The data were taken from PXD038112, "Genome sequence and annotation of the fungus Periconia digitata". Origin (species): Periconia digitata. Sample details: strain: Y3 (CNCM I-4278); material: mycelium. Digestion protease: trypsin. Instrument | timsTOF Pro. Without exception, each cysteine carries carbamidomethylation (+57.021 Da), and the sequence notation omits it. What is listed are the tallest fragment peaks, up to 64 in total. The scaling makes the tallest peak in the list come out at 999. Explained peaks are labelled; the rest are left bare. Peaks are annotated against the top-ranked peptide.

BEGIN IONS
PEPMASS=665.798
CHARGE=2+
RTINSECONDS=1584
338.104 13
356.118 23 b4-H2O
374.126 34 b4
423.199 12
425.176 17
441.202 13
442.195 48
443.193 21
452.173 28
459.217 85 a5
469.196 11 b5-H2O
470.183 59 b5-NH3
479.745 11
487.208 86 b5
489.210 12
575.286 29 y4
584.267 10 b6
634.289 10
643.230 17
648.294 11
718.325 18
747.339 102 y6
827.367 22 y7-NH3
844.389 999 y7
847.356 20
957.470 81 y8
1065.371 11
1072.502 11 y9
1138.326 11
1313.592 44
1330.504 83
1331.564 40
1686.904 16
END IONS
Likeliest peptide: GSNDLPGDDVWR (90%)
Explained intensity: 77% | Backbone bonds with an ion: 5 of 11 | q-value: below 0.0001 | Protein's organism: Periconia digitata | Neutral mass: 1329.581 Da | Order not shown by the fragments: G1-N3, G7-D8, D9-R12